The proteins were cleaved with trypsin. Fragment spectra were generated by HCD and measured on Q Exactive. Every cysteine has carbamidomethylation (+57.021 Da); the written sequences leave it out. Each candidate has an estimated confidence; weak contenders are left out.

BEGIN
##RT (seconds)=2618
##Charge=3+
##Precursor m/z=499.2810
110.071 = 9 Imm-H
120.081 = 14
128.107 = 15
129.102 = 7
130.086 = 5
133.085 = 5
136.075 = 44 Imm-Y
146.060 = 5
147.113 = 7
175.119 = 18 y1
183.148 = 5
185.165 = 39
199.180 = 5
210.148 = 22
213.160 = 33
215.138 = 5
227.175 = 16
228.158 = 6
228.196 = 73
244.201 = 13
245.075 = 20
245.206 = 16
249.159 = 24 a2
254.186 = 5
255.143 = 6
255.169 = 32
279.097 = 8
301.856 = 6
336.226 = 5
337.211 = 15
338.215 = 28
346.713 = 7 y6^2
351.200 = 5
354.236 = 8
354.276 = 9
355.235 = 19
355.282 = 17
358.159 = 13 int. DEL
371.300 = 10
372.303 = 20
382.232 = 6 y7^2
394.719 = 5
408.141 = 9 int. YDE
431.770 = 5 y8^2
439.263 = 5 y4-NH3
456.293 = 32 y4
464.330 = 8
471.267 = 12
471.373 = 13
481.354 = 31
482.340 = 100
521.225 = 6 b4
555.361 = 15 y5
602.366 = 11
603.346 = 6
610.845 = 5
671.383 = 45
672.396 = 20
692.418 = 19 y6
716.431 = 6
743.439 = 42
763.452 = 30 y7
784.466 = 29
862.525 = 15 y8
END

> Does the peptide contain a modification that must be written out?
None to report.

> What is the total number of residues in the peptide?
Peptide length = 13 residues.

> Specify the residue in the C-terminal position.
R, that is, arginine.

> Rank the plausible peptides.
IYDELVAHVPLAR, very high, 99%

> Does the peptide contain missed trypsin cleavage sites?
Zero.

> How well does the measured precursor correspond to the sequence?
Against the calculated m/z of 499.2804, the error is +1.1 ppm.